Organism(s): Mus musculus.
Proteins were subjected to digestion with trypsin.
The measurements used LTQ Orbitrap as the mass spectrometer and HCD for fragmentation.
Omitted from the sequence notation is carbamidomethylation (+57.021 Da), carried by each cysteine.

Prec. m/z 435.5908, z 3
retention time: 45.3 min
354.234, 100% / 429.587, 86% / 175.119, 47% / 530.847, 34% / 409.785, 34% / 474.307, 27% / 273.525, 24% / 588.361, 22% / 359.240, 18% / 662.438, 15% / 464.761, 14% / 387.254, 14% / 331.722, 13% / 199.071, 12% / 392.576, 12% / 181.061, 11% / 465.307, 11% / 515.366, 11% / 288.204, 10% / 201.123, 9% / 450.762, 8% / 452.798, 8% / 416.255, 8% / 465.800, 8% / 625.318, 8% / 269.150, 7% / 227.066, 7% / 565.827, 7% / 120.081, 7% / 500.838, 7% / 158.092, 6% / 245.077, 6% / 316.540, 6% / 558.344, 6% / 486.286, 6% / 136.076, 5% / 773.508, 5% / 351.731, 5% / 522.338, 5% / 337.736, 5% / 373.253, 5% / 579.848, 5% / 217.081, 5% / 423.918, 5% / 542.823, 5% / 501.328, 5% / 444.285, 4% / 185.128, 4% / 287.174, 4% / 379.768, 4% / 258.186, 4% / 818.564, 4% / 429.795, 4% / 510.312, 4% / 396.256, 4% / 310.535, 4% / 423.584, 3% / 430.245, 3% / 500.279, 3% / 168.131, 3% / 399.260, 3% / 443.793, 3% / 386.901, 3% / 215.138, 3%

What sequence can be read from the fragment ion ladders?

Taking the precursor at m/z 435.5908 with its charge of 3+, we get a neutral mass of 1303.751 Da.

From the C-terminus, the y series, with water plus one proton (19.018) as its origin:
y1 175.119: +156.101 = R
y2 288.204: +113.085 = L/I
y3 359.240: +71.036 = A
y4 515.366: +156.126 = K(+28.03)
y5 662.438: +147.072 = F
y6 818.564: +156.126 = K(+28.03)
The whole peptide (MH+) lies 486.19 above the last y ion, matching residues left unassigned

Putting the steps together: [486.19 Da]K[Dimethyl]FK[Dimethyl]ALR. This is not a full sequence. L stands for leucine or isoleucine, which have the same mass.

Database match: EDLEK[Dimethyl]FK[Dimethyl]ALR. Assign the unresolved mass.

486.19 Da is EDLE, whose residues add up to 486.196.
The peptide's calculated mass is 1303.750 Da.

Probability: 90%
What each peak is: 120.081 -> F immonium; 158.092 -> y1-17; 175.119 -> y1; 185.128 -> internal AL; 217.081 -> a2; 227.066 -> b2-18; 245.077 -> b2; 258.186 -> y4(2+); 288.204 -> y2; 316.540 -> y7(3+); 331.722 -> y5(2+); 354.234 -> y8(3+); 359.240 -> y3; 392.576 -> y9(3+); 399.260 -> internal LEK[Dimethyl]; 409.785 -> y6(2+); 429.587 -> prec-18(3+); 464.761 -> b7-18(2+); 474.307 -> y7(2+); 500.279 -> b8-18(2+); 515.366 -> y4; 522.338 -> y8-17(2+); 530.847 -> y8(2+); 565.827 -> b9(2+); 579.848 -> y9-17(2+); 588.361 -> y9(2+); 625.318 -> b5-18; 662.438 -> y5; 818.564 -> y6